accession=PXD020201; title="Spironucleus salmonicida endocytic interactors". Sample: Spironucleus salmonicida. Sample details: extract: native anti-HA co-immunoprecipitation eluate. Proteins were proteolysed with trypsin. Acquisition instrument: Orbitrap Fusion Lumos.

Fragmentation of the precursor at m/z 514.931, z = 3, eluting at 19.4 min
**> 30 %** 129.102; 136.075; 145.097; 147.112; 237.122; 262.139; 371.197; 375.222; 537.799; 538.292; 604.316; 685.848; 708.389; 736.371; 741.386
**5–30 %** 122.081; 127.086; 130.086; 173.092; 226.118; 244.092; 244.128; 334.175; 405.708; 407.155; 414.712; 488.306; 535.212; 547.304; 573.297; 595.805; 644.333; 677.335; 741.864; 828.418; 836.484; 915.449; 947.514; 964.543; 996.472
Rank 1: ATYDQQKGYLIDK
Chance of being right: 99%
Intensity explained: 76%
Cleavages seen: 10 of 12
Neutral mass: 1541.771 Da
Peak annotations: {"147.112": "y1", "262.139": "y2", "375.222": "y3", "488.306": "y4", "708.389": "y6", "836.484": "y7", "964.543": "y8", "604.316": "y10^2+", "685.848": "y11^2+", "736.371": "y12^2+", "173.092": "b2", "129.102": "y1-18", "130.086": "y1-17", "244.128": "y2-18", "947.514": "y8-17", "537.799": "y9-18^2+", "538.292": "y9-17^2+", "595.805": "y10-17^2+", "677.335": "y11-17^2+", "145.097": "a2", "244.092": "int. DQ", "334.175": "int. GYL", "407.155": "int. YDQ", "535.212": "int. YDQQ", "136.075": "imm(Y)"}